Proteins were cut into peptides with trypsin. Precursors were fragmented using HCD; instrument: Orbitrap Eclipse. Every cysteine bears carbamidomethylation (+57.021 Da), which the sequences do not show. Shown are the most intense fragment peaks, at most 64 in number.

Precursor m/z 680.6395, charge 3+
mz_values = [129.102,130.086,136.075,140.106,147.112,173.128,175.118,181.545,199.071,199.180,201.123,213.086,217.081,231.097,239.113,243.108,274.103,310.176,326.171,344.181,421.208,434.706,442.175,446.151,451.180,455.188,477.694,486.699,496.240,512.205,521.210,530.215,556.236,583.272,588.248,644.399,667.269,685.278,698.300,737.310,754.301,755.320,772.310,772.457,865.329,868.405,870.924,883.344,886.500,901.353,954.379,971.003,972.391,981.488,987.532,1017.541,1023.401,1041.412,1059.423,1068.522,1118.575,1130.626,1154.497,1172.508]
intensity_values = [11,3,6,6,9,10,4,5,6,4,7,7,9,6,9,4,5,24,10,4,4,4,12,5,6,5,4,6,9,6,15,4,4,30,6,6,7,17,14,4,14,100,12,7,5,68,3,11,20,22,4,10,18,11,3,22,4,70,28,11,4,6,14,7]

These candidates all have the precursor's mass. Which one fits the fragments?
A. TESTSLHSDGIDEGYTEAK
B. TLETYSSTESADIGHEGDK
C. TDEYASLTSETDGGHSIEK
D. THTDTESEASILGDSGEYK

Answer D: THTDTESEASILGDSGEYK.

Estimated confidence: very high, 99%
Peaks accounted for:
m/z 129.102: y1-H2O
m/z 130.086: y1-NH3
m/z 136.075: immonium Y
m/z 147.112: y1
m/z 173.128: int(SI-CO)
m/z 199.071: int(TD-H2O)
m/z 201.123: int(SI)
m/z 213.086: int(TE-H2O)
m/z 217.081: int(TD)
m/z 231.097: int(TE)
m/z 239.113: b2
m/z 274.103: int(SGE)
m/z 310.176: y2
m/z 421.208: y3-H2O
m/z 434.706: y8^2
m/z 442.175: b8-H2O^2
m/z 451.180: b8^2
m/z 455.188: b4
m/z 477.694: b9-H2O^2
m/z 486.699: b9^2
m/z 496.240: y4
m/z 521.210: b10-H2O^2
m/z 530.215: b10^2
m/z 556.236: b5
m/z 583.272: y5
m/z 667.269: b6-H2O
m/z 685.278: b6
m/z 698.300: y6
m/z 737.310: y7-H2O
m/z 754.301: b7-H2O
m/z 755.320: y7
m/z 772.310: b7
m/z 868.405: y8
m/z 883.344: b8-H2O
m/z 901.353: b8
m/z 954.379: b9-H2O
m/z 972.391: b9
m/z 981.488: y9
m/z 1041.412: b10-H2O
m/z 1059.423: b10
m/z 1068.522: y10
m/z 1154.497: b11-H2O
m/z 1172.508: b11